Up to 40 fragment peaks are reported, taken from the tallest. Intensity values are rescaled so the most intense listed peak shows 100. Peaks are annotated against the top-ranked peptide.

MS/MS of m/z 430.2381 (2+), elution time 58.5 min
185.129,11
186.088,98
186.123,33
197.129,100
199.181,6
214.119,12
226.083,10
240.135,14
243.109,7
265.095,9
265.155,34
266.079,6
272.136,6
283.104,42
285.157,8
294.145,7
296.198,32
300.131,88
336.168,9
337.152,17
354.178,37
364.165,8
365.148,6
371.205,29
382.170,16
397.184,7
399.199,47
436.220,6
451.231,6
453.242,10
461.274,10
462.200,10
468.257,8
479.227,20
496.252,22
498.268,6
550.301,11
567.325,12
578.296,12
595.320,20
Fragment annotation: 265.16 y2 +VF, 461.27 y4 +PV, 186.09 b2 +GQ, 300.13 b3 +N, 399.20 b4 +V, 496.25 b5 +P, 595.32 b6 +V, 283.10 b3-17, 382.17 b4-17, 479.23 b5-17, 578.30 b6-17, 272.14 a3, 371.21 a4, 468.26 a5, 567.33 a6, 186.12 NV-28 internal, 197.13 VP internal, 214.12 NV internal, 243.11 QN internal, 296.20 VPV internal
Proposed peptide: GQNVPVVF, probability 95%
Modified residues: none | Precursor error: +2.0 ppm | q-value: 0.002 | Measured neutral mass: 858.462 Da | Residues whose order the peaks leave open: G1-Q2, V7-F8

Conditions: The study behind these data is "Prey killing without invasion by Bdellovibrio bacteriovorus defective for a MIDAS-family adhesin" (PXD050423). The sample was digested using trypsin. Measured on Q Exactive (HCD).